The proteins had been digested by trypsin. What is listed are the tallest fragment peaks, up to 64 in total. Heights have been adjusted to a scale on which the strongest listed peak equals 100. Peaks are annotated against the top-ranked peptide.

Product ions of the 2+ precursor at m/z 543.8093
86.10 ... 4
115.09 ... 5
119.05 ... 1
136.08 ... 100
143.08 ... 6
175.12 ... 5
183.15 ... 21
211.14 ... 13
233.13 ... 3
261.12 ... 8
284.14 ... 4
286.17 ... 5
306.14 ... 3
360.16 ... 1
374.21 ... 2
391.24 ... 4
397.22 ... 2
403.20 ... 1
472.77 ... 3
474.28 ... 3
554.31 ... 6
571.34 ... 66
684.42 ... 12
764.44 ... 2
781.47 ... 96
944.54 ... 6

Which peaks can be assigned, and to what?
* 175.12 = y1
* 474.28 = y3
* 571.34 = y4
* 286.17 = y4^2
* 684.42 = y5
* 781.47 = y6
* 391.24 = y6^2
* 944.54 = y7
* 472.77 = y7^2
* 143.08 = b2
* 306.14 = b3
* 403.20 = b4
* 554.31 = y4-NH3
* 764.44 = y6-NH3
* 115.09 = a2
* 183.15 = internal PL-CO
* 211.14 = internal PL
* 233.13 = internal YP-CO
* 261.12 = internal YP
* 284.14 = internal PW
* 374.21 = internal YPL
* 397.22 = internal LPW
* 86.10 = imm L/I
* 136.08 = imm Y

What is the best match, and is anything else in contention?
AAYPLPWLR (prob. 99%)

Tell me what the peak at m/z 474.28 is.
The m/z 474.28 peak is y3, meaning the last 3 residues (WLR), charge 1+.

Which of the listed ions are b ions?
b2, b3 and b4.

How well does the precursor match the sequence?
Using the theoretical m/z of 543.8084, one obtains an error of +1.7 ppm.

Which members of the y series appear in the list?
y1, y3, y4, y5, y6 and y7.